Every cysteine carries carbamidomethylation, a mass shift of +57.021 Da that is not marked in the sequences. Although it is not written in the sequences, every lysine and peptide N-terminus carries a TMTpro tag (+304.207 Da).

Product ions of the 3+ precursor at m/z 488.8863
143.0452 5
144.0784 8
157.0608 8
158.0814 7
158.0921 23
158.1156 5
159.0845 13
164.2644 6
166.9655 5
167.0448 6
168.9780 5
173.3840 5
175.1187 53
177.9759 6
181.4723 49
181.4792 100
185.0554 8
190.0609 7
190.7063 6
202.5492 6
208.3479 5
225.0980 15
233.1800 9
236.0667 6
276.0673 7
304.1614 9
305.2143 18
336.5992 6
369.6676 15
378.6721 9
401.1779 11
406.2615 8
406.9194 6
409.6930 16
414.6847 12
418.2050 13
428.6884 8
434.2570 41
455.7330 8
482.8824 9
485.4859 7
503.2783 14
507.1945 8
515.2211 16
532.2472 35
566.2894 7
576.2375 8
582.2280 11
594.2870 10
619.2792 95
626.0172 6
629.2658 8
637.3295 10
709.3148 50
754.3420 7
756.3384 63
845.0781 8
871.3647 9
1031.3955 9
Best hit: ECDHSNNER, 0.99
Modifications: only the fixed ones; Elemental formula: C50[13C]7H90N18[15N]2O23S; Theoretical neutral mass: 1463.6384 Da; Mass error: -0.9 ppm; Bond coverage: 8 of 8; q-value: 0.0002; Protein match: 1-phosphatidylinositol 4,5-bisphosphate phosphodiesterase delta-3 (Plcd3, Q8K2J0); Taxon: Mus musculus; Observed mass: 1463.637 Da; Residues whose order the peaks leave open: none
Fragment ions:
143.0452 5 none
144.0784 8 none
157.0608 8 none
158.0814 7 none
158.0921 23 y(1)-NH3
158.1156 5 none
159.0845 13 none
164.2644 6 none
166.9655 5 none
167.0448 6 none
168.9780 5 none
173.3840 5 none
175.1187 53 y(1)
177.9759 6 none
181.4723 49 none
181.4792 100 none
185.0554 8 none
190.0609 7 none
190.7063 6 none
202.5492 6 none
208.3479 5 none
225.0980 15 int(HS)
233.1800 9 none
236.0667 6 none
276.0673 7 int(CD)
304.1614 9 y(2)
305.2143 18 whole tag
336.5992 6 none
369.6676 15 y(6)-H2O 2+
378.6721 9 y(6) 2+
401.1779 11 y(3)-NH3
406.2615 8 a(1)
406.9194 6 none
409.6930 16 none
414.6847 12 b(4)-H2O 2+
418.2050 13 y(3)
428.6884 8 none
434.2570 41 b(1)
455.7330 8 none
482.8824 9 p-H2O 3+
485.4859 7 none
503.2783 14 none
507.1945 8 y(8)-H2O 2+
515.2211 16 y(4)-NH3
532.2472 35 y(4)
566.2894 7 a(2)
576.2375 8 none
582.2280 11 none
594.2870 10 b(2)
619.2792 95 y(5)
626.0172 6 none
629.2658 8 none
637.3295 10 none
709.3148 50 b(3)
754.3420 7 none
756.3384 63 y(6)
845.0781 8 none
871.3647 9 y(7)
1031.3955 9 y(8)

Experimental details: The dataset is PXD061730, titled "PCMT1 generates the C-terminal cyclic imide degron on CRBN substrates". Species listed for the study: Homo sapiens and Mus musculus. The sample: run type: fraction series; material: hippocampus; tmt channels: wild type and Crbn knockout mice (4 each); fraction: 10. The enzyme used for digestion was trypsin. How were the spectra acquired? On Orbitrap Eclipse, using HCD.